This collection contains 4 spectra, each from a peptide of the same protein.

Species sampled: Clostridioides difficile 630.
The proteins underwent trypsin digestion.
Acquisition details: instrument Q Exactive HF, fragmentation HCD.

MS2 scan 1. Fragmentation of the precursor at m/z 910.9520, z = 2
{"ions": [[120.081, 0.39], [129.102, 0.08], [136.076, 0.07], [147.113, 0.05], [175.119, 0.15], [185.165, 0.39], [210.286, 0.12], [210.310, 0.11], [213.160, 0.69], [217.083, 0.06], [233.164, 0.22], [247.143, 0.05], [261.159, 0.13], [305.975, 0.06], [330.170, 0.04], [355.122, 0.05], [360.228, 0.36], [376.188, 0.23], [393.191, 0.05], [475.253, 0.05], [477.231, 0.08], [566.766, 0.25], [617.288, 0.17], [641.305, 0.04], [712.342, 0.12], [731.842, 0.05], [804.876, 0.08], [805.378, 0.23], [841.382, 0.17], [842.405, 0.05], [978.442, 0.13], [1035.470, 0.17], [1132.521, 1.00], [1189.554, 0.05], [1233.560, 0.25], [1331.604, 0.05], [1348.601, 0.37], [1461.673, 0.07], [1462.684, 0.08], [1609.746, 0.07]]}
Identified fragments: y1 175.119 | y3 393.191 | y5 641.305 | y6 712.342 | y7 841.382 | y8 978.442 | y9 1035.470 | y10 1132.521 | y10^2 566.766 | y11 1233.560 | y11^2 617.288 | y12 1348.601 | y13 1461.673 | y14^2 804.876 | b2 213.160 | b3 360.228 | a2 185.165 | internal DT 217.083 | internal FL-CO 233.164 | internal VF 247.143 | internal FL 261.159 | internal FLD 376.188 | internal VFLD 475.253 | internal FLDT 477.231 | imm F 120.081 | y13 M+1 1462.684
Potential peptides:
* IVFLDTPGHEAFTSMR | near certain, 99%

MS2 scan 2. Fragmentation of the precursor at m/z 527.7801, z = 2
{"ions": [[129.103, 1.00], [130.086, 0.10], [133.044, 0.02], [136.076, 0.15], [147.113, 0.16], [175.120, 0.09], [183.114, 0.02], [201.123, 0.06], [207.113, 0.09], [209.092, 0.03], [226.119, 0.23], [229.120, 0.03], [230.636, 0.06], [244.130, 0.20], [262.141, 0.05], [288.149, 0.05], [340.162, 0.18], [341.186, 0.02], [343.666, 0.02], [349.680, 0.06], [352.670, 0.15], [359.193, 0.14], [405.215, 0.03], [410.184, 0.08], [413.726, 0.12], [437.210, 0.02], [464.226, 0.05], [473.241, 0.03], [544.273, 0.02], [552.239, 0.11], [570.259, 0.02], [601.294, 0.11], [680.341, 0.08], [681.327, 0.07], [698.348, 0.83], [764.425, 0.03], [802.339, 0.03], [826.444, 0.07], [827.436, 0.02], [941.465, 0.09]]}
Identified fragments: y1 147.113 | y2 262.141 | y3 359.193 | y4 473.241 | y5 544.273 | y6 601.294 | y7 698.348 | y7^2 349.680 | y8 826.444 | y8^2 413.726 | y9 941.465 | b2 229.120 | y1-H2O 129.103 | y1-NH3 130.086 | y2-H2O 244.130 | y3-H2O 341.186 | y7-H2O 680.341 | y7-NH3 681.327 | y8-NH3^2 405.215 | a2 201.123 | internal PGA 226.119 | internal PGAN 340.162 | internal PGANPD 552.239
Potential peptides:
* IDKPGANPDK | near certain, 99%

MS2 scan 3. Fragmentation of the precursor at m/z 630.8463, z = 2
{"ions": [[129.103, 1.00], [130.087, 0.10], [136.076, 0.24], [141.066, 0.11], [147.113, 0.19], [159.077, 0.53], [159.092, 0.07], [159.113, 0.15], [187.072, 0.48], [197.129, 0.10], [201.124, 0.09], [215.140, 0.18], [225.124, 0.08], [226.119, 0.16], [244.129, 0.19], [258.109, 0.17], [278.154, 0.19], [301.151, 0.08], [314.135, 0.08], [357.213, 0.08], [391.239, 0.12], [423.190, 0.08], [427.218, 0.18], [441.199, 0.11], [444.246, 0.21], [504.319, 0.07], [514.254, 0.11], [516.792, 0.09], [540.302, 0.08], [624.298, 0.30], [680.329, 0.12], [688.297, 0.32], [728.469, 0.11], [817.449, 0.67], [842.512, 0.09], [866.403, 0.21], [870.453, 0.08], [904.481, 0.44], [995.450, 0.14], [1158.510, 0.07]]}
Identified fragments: y1 147.113 | y2 278.154 | y3 391.239 | y4 504.319 | y7 817.449 | y8 904.481 | y9^2 516.792 | b3 357.213 | b4 444.246 | b8 870.453 | y1-H2O 129.103 | y1-NH3 130.087 | b4-NH3 427.218 | a2 201.124 | internal PSE 314.135 | internal PSEII 540.302
Potential peptides:
* LDKSPSEIIMK | near certain, 99%

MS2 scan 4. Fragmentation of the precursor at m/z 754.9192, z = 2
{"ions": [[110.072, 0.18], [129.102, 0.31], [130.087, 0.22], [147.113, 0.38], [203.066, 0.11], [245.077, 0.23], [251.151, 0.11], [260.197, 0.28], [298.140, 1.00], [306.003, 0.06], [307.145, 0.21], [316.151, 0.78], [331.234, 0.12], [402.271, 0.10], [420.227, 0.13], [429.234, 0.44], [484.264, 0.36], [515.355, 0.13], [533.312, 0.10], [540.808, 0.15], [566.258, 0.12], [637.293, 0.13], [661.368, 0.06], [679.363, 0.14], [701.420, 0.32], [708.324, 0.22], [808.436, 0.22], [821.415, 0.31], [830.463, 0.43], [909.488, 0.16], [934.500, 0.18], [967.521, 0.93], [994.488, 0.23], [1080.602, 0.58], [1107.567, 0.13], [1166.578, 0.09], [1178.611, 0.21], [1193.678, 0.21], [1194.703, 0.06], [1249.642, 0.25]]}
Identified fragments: y1 147.113 | y2 260.197 | y3 331.234 | y4 402.271 | y5 515.355 | y7 701.420 | y8 830.463 | y9 967.521 | y9^2 484.264 | y10 1080.602 | y10^2 540.808 | b2 203.066 | b3 316.151 | b4 429.234 | b9 994.488 | b10 1107.567 | b11 1178.611 | b12 1249.642 | y1-H2O 129.102 | y1-NH3 130.087 | b3-H2O 298.140 | b6-H2O 661.368 | internal IH 251.151 | imm H 110.072
Potential peptides:
* DSIIIHEGELAALK | near certain, 99%

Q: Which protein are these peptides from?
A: Translation initiation factor IF-2 (infB, Q18BH4).

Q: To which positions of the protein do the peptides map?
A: LDKSPSEIIMK (77-87), IVFLDTPGHEAFTSMR (197-212), IDKPGANPDK (257-266), DSIIIHEGELAALK (590-603).

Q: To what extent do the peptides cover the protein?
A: The covered part amounts to 51 of 646 residues (8%).